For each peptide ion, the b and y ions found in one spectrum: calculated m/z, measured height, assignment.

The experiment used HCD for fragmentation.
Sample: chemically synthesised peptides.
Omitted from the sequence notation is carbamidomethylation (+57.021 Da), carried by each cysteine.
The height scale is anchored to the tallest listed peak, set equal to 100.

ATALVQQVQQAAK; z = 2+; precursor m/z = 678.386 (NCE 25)
- 147.113 | 15 = y1
- 173.092 | 7 = b2
- 218.150 | 15 = y2
- 244.129 | 31 = b3
- 289.187 | 17 = y3
- 357.213 | 62 = b4
- 386.719 | 1 = y7^2+
- 417.246 | 18 = y4
- 450.749 | 10 = y8^2+
- 456.282 | 36 = b5
- 500.283 | 10 = y9^2+
- 545.304 | 31 = y5
- 556.825 | 11 = y10^2+
- 584.340 | 11 = b6
- 592.343 | 12 = y11^2+
- 642.867 | 2 = y12^2+
- 644.373 | 30 = y6
- 712.399 | 8 = b7
- 772.431 | 43 = y7
- 811.467 | 9 = b8
- 900.490 | 100 = y8
- 939.526 | 3 = b9
- 999.558 | 58 = y9
- 1067.584 | 3 = b10
- 1112.642 | 10 = y10
- 1138.621 | 4 = b11
- 1183.679 | 6 = y11
- 1209.659 | 3 = b12

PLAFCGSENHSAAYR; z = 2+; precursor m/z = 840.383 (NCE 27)
- 175.119 | 33 = y1
- 211.144 | 31 = b2
- 282.181 | 39 = b3
- 338.182 | 8 = y2
- 409.219 | 9 = y3
- 429.250 | 13 = b4
- 567.289 | 10 = y5
- 699.796 | 34 = y12^2+
- 704.347 | 11 = y6
- 735.315 | 100 = y13^2+
- 791.857 | 34 = y14^2+
- 818.390 | 25 = y7
- 1034.465 | 9 = y9
- 1091.486 | 56 = y10
- 1251.517 | 63 = y11
- 1398.586 | 42 = y12
- 1469.623 | 35 = y13

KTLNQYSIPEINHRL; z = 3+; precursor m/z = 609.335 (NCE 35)
- 132.102 | 37 = y1
- 270.156 | 3 = y4^2+
- 288.203 | 5 = y2
- 293.171 | 3 = b5^2+
- 343.234 | 3 = b3
- 391.219 | 2 = y6^2+
- 418.219 | 6 = b7^2+
- 425.262 | 10 = y3
- 439.746 | 56 = y7^2+
- 539.305 | 27 = y4
- 585.336 | 14 = b5
- 652.389 | 32 = y5
- 748.399 | 13 = b6
- 781.432 | 24 = y6
- 835.431 | 22 = b7
- 878.484 | 100 = y7
- 948.515 | 9 = b8
- 1078.600 | 4 = y9

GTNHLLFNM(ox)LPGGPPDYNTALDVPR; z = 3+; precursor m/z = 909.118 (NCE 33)
- 175.119 | 9 = y1
- 186.124 | 2 = y3^2+
- 272.172 | 33 = y2
- 371.240 | 60 = y3
- 410.178 | 9 = b4
- 449.233 | 10 = b8^2+
- 486.267 | 16 = y4
- 522.750 | 25 = b9^2+
- 523.262 | 41 = b5
- 524.775 | 5 = y9^2+
- 579.292 | 2 = b10^2+
- 599.351 | 12 = y5
- 630.815 | 9 = y11^2+
- 636.346 | 31 = b6
- 670.388 | 14 = y6
- 679.341 | 100 = y12^2+
- 707.852 | 5 = y13^2+
- 733.366 | 2 = b14^2+
- 771.436 | 15 = y7
- 783.415 | 19 = b7
- 784.889 | 49 = y15^2+
- 841.431 | 3 = y16^2+
- 885.479 | 21 = y8
- 897.458 | 26 = b8
- 1028.483 | 4 = b19^2+
- 1044.493 | 32 = b9
- 1045.504 | 14 = y19^2+
- 1048.542 | 28 = y9
- 1157.577 | 28 = b10
- 1158.588 | 16 = y21^2+
- 1163.569 | 10 = y10
- 1260.622 | 43 = y11
- 1311.651 | 3 = b12
- 1357.675 | 23 = y12
- 1368.673 | 8 = b13
- 1414.696 | 8 = y13
- 1471.718 | 11 = y14
- 1568.770 | 40 = y15

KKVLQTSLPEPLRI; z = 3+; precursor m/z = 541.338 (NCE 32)
- 129.102 | 10 = b2^2+
- 132.102 | 3 = y1
- 249.674 | 6 = y4^2+
- 257.197 | 2 = b2
- 288.203 | 1 = y2
- 299.208 | 1 = b5^2+
- 349.732 | 1 = b6^2+
- 356.266 | 2 = b3
- 362.721 | 52 = y6^2+
- 393.248 | 6 = b7^2+
- 401.287 | 1 = y3
- 419.263 | 3 = y7^2+
- 449.790 | 3 = b8^2+
- 469.350 | 3 = b4
- 498.340 | 58 = y4
- 562.837 | 1 = b10^2+
- 597.408 | 4 = b5
- 611.364 | 7 = b11^2+
- 627.382 | 10 = y5
- 698.456 | 2 = b6
- 724.435 | 100 = y6
- 785.488 | 9 = b7
- 837.519 | 4 = y7
- 898.572 | 11 = b8
- 924.551 | 3 = y8
- 1025.599 | 1 = y9

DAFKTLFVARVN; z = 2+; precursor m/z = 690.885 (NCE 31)
- 133.061 | 2 = y1
- 187.071 | 9 = b2
- 232.129 | 1 = y2
- 334.140 | 8 = b3
- 388.230 | 5 = y3
- 459.267 | 12 = y4
- 460.272 | 2 = y8^2+
- 462.235 | 6 = b4
- 524.319 | 18 = y9^2+
- 558.336 | 19 = y5
- 563.282 | 15 = b5
- 575.324 | 10 = b10^2+
- 597.853 | 7 = y10^2+
- 624.859 | 6 = b11^2+
- 633.372 | 4 = y11^2+
- 676.366 | 5 = b6
- 705.404 | 52 = y6
- 818.488 | 50 = y7
- 823.435 | 2 = b7
- 919.536 | 100 = y8
- 922.503 | 2 = b8
- 993.540 | 1 = b9
- 1047.631 | 19 = y9
- 1149.641 | 1 = b10
- 1194.699 | 3 = y10